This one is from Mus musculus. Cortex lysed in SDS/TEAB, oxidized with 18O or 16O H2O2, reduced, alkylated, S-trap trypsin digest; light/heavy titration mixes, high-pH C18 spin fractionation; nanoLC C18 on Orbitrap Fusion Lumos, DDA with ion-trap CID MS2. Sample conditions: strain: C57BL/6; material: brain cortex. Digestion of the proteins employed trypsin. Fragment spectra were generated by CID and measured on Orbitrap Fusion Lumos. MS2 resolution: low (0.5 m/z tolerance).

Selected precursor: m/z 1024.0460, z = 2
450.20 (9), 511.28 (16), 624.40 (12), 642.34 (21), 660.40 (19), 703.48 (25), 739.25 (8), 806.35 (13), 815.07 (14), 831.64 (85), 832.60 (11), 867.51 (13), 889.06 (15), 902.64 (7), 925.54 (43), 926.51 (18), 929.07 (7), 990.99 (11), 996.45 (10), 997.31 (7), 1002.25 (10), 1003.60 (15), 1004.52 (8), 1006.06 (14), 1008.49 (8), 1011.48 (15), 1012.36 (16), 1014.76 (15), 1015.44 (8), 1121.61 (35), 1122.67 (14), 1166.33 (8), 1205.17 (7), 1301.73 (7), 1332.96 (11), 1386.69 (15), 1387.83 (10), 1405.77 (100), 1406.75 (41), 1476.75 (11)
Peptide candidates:
1) LSLWAAPPGPPLSGGLSPDSK [high]
PTMs: none
Chemical formula: C94H147N23O28
Precursor error: -0.6 ppm
Share of listed intensity explained: 32%
Bond coverage: 4 of 20
Protein match: Arf-GAP with GTPase, ANK repeat and PH domain-containing protein 2 (Agap2, Q3UHD9)
Residues: 112-132
Taxon: Mus musculus
Peak assignments:
ion	m/z
b(6)-18	624.40
b(6)	642.34
y(7)	703.48
b(7) or y(16)^2	739.25
y(18)^2	867.51
y(15)	1405.77
y(15) isotope	1406.75
y(16)	1476.75